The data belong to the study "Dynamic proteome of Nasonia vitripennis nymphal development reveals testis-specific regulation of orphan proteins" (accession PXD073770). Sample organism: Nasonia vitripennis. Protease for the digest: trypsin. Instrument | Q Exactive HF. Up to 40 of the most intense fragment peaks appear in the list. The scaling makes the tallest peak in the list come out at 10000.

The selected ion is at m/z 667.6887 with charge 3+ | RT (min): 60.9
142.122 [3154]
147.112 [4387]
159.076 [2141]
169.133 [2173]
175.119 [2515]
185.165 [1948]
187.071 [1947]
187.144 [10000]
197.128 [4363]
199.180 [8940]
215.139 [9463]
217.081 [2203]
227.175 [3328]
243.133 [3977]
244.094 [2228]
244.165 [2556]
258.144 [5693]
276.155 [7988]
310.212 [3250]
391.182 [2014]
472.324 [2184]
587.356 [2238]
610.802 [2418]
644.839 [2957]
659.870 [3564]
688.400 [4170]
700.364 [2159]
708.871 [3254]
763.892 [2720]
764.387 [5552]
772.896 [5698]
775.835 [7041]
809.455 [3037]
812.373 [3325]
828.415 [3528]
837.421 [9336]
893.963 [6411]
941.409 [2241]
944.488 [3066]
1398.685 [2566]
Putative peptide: LTIEQQTEEVRVAIDEK (prob. 0.99)
Modifications: none | Intensity explained: 59% | Cleavages seen: 9 of 16 | Observed mass: 2000.044 Da
What each peak is: 147.112: y1, 187.144: a2, 197.128: b2-H2O, 215.139: b2, 243.133: int IE, 258.144: y2-H2O, 276.155: y2, 310.212: b3-H2O, 391.182: y3, 644.839: y11^2+, 700.364: y12-NH3^2+, 708.871: y12^2+, 763.892: y13-H2O^2+, 764.387: y13-NH3^2+, 772.896: y13^2+, 828.415: y14-H2O^2+, 837.421: y14^2+, 893.963: y15^2+, 944.488: y16^2+